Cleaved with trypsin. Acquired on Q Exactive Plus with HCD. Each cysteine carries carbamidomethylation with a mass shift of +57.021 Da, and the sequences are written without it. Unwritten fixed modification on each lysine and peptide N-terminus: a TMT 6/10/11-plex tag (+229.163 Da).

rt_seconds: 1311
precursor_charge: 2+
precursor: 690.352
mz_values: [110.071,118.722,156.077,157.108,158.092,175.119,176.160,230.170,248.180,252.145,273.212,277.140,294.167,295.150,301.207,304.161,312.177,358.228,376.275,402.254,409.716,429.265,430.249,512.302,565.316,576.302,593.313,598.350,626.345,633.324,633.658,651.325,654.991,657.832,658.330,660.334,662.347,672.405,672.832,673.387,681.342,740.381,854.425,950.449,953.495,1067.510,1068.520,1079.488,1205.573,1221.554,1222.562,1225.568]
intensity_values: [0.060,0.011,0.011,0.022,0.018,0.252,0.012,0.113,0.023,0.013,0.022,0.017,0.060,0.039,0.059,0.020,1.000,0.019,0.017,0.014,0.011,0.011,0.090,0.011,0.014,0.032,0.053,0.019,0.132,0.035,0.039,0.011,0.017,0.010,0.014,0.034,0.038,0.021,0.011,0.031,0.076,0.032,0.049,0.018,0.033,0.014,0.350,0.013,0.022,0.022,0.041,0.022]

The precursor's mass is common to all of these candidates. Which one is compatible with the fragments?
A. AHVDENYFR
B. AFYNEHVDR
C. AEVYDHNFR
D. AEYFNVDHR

D: AEYFNVDHR. In terms of matched b and y ions, the counts are 4 for A, 5 for B, 6 for C and 12 for D.

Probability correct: 99%
Labelled peaks: 110.07 immonium H, 157.11 y(1)-18, 158.09 y(1)-17, 175.12 y(1), 230.17 cleaved tag, 273.21 a(1), 294.17 y(2)-18, 295.15 y(2)-17, 301.21 b(1), 312.18 y(2), 402.25 a(2), 430.25 b(2), 565.32 a(3), 593.31 b(3), 681.34 precursor-18^2+, 740.38 b(4), 854.43 b(5), 950.45 y(7), 953.50 b(6), 1068.52 b(7), 1079.49 y(8), 1205.57 b(8)